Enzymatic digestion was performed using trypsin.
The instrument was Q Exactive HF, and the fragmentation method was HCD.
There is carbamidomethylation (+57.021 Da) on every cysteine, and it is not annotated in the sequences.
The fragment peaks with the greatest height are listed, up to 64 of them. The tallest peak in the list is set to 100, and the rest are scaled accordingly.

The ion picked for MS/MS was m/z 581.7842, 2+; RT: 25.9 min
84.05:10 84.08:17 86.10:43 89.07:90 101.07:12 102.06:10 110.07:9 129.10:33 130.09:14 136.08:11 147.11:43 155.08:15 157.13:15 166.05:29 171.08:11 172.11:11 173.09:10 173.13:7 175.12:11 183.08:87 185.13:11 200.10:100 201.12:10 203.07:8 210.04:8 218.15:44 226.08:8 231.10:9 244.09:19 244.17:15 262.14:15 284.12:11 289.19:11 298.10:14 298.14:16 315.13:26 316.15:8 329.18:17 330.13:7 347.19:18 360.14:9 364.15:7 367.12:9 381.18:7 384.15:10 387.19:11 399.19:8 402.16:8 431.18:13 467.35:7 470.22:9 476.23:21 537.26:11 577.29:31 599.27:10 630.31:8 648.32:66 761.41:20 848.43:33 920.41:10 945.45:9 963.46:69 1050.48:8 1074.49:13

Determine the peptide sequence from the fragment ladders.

The precursor ion (m/z 581.7842, charge 2+) has a neutral mass of 1161.554 Da.

The y ions, taken from the C-terminus, build up from water plus a proton (19.018):
y1 147.11: +128.09 = K
y2 218.15: +71.04 = A
y3 347.19: +129.04 = E
y4 476.23: +129.04 = E
y5 577.29: +101.06 = T
y6 648.32: +71.03 = A
y7 761.41: +113.09 = L/I
y8 848.43: +87.02 = S
y9 963.46: +115.03 = D
What remains between the final y ion and the whole peptide (MH+)? 199.10 = possibly A + Q (order not shown)

b series (read from the N-terminus; start 1.007, a proton):
b2 200.10: +199.09 = possibly A + Q (order not shown)
b3 315.13: +115.03 = D
b4 402.16: +87.03 = S

So far the sequence reads <gap 199.09>DSLATEEAK, with masses in place of the unread parts. I and L are not distinguished.

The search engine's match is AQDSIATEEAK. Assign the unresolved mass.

AQ weighs 199.096, for the gap of 199.09.
Calculated mass 1161.551 Da; observed 1161.554 Da.

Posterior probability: 0.99
Labelled peaks: [(84.05, "imm(E-H2O)"), (84.08, "imm(K-NH3)"), (86.10, "imm(L/I)"), (101.07, "imm(Q)"), (102.06, "imm(E)"), (129.10, "y1-H2O"), (130.09, "y1-NH3"), (147.11, "y1"), (155.08, "int(AT-H2O)"), (157.13, "int(IA-CO)"), (172.11, "a2"), (173.09, "int(AT)"), (183.08, "b2-NH3"), (185.13, "int(IA)"), (200.10, "b2"), (201.12, "y2-NH3"), (203.07, "int(DS)"), (218.15, "y2"), (231.10, "int(TE)"), (244.09, "int(QD)"), (298.10, "b3-NH3"), (315.13, "b3"), (316.15, "y6-NH3(2+)"), (329.18, "y3-H2O"), (330.13, "int(EEA)"), (347.19, "y3"), (360.14, "int(TEE)"), (384.15, "b4-H2O"), (387.19, "int(DSIA)"), (402.16, "b4"), (431.18, "int(ATEE)"), (476.23, "y4"), (537.26, "y10-H2O(2+)"), (577.29, "y5"), (630.31, "y6-H2O"), (648.32, "y6"), (761.41, "y7"), (848.43, "y8"), (945.45, "y9-H2O"), (963.46, "y9"), (1074.49, "y10-NH3")]